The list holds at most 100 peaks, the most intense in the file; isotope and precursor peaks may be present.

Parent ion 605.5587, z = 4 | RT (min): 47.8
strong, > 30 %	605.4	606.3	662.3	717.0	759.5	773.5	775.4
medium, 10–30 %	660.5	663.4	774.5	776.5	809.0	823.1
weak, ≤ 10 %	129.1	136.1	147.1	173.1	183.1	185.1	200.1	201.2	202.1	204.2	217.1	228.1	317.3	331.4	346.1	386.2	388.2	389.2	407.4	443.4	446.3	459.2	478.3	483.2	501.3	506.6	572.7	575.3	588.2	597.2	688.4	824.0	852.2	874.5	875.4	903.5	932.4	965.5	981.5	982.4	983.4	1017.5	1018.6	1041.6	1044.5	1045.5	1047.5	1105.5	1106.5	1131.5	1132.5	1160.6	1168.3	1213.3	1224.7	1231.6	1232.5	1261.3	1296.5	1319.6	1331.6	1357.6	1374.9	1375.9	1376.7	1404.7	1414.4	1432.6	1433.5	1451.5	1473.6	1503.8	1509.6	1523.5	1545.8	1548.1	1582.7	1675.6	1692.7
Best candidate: LSNADIHGVHSEN(deam)GLVLSEELGK
Estimated confidence: tentative
Precursor neutral mass: 2418.206 Da
Annotation: y1-H2O at 129.1, y1 at 147.1, a2 at 173.1, b2-H2O at 183.1, y2 at 204.2, y3 at 317.3, b4 at 386.2, y7++ at 388.2, y4 at 446.3, b13+++ at 459.2, b14+++ at 478.3, b5-H2O at 483.2, b5 at 501.3, y5 at 575.3, y6 at 662.3, y6 isotope at 663.4, b14++ at 717.0, b15++ at 773.5, y7 at 775.4, y7 isotope at 776.5, b16++ at 823.1, y8 at 874.5, y17++ at 903.5, y19++ at 1017.5, b14 at 1432.6, b14 isotope at 1433.5

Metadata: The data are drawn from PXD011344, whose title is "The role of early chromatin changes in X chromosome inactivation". Species of origin: Mus musculus. Experimental condition: strain: TX1072 female embryonic stem cell line or derived clone; material: embryonic stem cell nuclear extract; extract: anti-FLAG immunoprecipitation, on-bead digest. The proteins had been digested by trypsin. These are HCD spectra acquired on Orbitrap Fusion. Fragment masses are of low resolution, good to about 0.5 m/z.